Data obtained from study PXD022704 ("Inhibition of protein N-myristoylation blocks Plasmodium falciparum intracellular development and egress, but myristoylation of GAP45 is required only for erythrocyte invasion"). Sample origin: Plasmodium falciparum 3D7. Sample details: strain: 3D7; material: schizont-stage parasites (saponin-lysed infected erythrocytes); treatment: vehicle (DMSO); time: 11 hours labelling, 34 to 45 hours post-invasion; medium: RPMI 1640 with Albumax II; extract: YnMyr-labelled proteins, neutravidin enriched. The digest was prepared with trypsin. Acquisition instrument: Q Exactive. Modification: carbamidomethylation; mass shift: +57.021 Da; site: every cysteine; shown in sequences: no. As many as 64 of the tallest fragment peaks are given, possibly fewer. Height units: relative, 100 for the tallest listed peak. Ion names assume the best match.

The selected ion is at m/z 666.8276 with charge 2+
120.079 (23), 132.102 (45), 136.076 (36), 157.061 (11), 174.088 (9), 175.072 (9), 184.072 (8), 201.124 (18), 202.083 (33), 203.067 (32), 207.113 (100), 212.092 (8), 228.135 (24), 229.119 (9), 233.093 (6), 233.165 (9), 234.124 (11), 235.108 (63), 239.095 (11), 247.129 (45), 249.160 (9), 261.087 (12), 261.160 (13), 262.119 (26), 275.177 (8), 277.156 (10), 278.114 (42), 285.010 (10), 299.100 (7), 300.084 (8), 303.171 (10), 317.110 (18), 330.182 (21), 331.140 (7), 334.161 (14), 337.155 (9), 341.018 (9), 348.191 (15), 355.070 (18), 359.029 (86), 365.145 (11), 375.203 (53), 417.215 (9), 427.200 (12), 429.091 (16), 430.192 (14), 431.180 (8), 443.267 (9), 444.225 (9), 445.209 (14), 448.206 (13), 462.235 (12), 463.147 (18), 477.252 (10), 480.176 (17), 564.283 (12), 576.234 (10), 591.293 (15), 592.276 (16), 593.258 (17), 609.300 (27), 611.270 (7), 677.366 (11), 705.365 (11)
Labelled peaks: 132.10 y1 +L; 247.13 y2 +D; 334.16 y3 +S; 448.21 y4 +N; 611.27 y5 +Y; 235.11 b2 +SF; 348.19 b3 +L; 462.24 b4 +N; 609.30 b5 +F; 229.12 y2-H2O; 430.19 y4-H2O; 431.18 y4-NH3; 593.26 y5-H2O; 330.18 b3-H2O; 444.23 b4-H2O; 445.21 b4-NH3; 591.29 b5-H2O; 592.28 b5-NH3; 705.37 b6-NH3; 207.11 a2; 174.09 internal NS-CO; 175.07 internal SD-CO; 184.07 internal NS-H2O; 202.08 internal NS; 203.07 internal SD; 228.14 internal LN; 233.17 internal FL-CO; 234.12 internal NF-CO; 249.16 internal LY-CO; 261.16 internal FL; 262.12 internal NF; 277.16 internal LY; 278.11 internal YN; 299.10 internal NSD-H2O; 317.11 internal NSD; 365.15 internal YNS; 375.20 internal FLN; 480.18 internal YNSD; 120.08 imm F; 136.08 imm Y
Possible peptides:
* SFLNFLYNSDL (99%)
Theoretical neutral mass: 1331.6398 Da
Explained intensity: 72%
Cleavages seen: 9 of 10
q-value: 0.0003
Protein: Alpha/beta hydrolase, putative (PF3D7_0805000, C0H4R4)
Protein positions: 235-245
Species: Plasmodium falciparum
Neutral mass: 1331.641 Da
Stretches of unproven order: S1-F2